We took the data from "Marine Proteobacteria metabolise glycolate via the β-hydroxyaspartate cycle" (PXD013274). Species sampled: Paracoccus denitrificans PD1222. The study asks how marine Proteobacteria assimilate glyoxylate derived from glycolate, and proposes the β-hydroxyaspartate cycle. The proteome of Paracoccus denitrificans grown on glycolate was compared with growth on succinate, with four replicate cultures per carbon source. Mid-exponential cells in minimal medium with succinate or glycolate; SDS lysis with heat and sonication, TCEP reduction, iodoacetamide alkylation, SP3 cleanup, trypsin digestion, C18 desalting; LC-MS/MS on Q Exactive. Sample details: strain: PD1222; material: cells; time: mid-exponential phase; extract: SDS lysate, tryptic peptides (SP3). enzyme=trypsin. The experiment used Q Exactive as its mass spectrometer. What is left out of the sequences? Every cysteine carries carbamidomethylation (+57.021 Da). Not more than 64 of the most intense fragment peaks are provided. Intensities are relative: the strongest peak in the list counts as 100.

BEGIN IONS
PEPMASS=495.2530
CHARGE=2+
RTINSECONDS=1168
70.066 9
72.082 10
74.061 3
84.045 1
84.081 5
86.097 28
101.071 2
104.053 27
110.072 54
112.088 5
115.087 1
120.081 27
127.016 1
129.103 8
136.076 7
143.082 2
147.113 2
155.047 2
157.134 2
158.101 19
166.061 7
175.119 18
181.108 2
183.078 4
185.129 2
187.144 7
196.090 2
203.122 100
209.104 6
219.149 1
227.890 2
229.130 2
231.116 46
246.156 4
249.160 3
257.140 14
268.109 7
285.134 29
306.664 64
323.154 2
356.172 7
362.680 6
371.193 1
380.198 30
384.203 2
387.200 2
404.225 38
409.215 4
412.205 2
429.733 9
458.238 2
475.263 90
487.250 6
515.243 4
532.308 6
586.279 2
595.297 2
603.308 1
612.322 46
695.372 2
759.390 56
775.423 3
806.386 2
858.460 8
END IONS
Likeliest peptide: MVFHAGTAR 0.99
Modified residues: none; Precursor mass error: +0.2 ppm; Bond coverage: 7 of 8; Protein match: Phosphoribosylamine--glycine ligase (purD, A1B9A1)
Peak labels: 175.119 is y1; 246.156 is y2; 404.225 is y4; 475.263 is y5; 612.322 is y6; 306.664 is y6++; 759.390 is y7; 380.198 is y7++; 858.460 is y8; 429.733 is y8++; 231.116 is b2; 515.243 is b4; 586.279 is b5; 229.130 is y2-NH3; 387.200 is y4-NH3; 458.238 is y5-NH3; 595.297 is y6-NH3; 371.193 is y7-H2O++; 203.122 is a2; 487.250 is a4; 181.108 is int(HA-CO); 209.104 is int(HA); 257.140 is int(FH-CO); 285.134 is int(FH); 356.172 is int(FHA); 384.203 is int(VFH); 72.082 is imm. V; 74.061 is imm. T; 104.053 is imm. M; 110.072 is imm. H; 112.088 is imm. R-NH3; 120.081 is imm. F